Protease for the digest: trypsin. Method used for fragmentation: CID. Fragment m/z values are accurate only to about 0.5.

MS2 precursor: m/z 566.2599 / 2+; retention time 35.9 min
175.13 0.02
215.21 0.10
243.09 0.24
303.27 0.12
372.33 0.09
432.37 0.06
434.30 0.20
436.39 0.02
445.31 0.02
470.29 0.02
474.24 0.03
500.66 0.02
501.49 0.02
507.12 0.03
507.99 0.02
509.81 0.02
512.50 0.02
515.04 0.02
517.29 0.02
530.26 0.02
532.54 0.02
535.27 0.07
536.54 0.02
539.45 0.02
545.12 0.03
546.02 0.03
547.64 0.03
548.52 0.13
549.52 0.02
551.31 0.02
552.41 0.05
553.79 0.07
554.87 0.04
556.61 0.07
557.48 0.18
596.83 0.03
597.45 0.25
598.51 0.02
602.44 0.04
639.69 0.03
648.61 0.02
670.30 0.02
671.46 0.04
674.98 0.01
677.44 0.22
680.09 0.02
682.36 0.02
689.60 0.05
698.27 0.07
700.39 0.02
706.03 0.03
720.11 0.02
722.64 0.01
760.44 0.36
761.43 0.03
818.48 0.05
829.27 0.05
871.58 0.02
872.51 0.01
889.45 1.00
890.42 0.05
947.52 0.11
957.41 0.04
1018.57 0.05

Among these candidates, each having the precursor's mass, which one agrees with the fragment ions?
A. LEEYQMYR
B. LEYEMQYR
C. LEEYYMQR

Pick C, LEEYYMQR.

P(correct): 0.99
Marked peaks: 889.45: y6, 760.44: y5, 597.45: y4, 243.09: b2, 434.30: y3, 557.48: p-H2O^2+, 303.27: y2, 215.21: a2, 372.33: b3, 535.27: b4, 698.27: b5, 829.27: b6, 890.42: y6 isotope, 1018.57: y7, 957.41: b7, 761.43: y5 isotope, 175.13: y1, 871.58: y6-H2O, 598.51: y4 isotope